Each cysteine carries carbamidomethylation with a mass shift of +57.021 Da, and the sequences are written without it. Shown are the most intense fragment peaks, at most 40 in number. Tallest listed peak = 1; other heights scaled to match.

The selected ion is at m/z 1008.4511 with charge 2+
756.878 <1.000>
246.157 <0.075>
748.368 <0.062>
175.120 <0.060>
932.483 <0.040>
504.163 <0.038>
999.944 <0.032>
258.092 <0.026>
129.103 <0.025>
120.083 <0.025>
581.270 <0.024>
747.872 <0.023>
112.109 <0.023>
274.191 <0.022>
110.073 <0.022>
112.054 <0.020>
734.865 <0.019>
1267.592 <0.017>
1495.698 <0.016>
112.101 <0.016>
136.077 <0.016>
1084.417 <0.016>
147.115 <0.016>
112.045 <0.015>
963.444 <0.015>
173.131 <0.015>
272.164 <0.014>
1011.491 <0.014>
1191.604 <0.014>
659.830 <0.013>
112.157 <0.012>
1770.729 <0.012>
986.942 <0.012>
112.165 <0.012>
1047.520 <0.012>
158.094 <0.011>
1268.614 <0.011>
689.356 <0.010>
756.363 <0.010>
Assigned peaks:
y14(2+): 756.878
y2: 246.157
y14-NH3(2+): 748.368
y1: 175.120
y9: 932.483
b4: 504.163
p-NH3(2+): 999.944
b2: 258.092
internal-PPRDD: 581.270
y14-H2O(2+): 747.872
y14-NH3: 1495.698
b9: 1084.417
internal-ATV: 272.164
y12(2+): 659.830
b16: 1770.729
y10: 1047.520
y1-NH3: 158.094
y6: 689.356
Interpretation: PCMDPPRDDTAATVNEAR
Conf.: 90%
Competing matches: none
Modifications: only the fixed ones
Formula: C80H130N26O31S2
Monoisotopic mass: 2014.8837 Da
Precursor mass error: +2.0 ppm
Matched intensity: 81%
Bonds covered: 8 of 17
Termini: one end was not made by the enzyme
Stretches of unproven order: P1-C2, M3-D4, R7-D8, T10-A12, T13-E16

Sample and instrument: The sample was obtained from Candida albicans. Sample conditions: material: isolated mitochondria; extract: FASP trypsin digest. Protease used: trypsin. Mass spectrometer LTQ Orbitrap Elite, fragmentation HCD.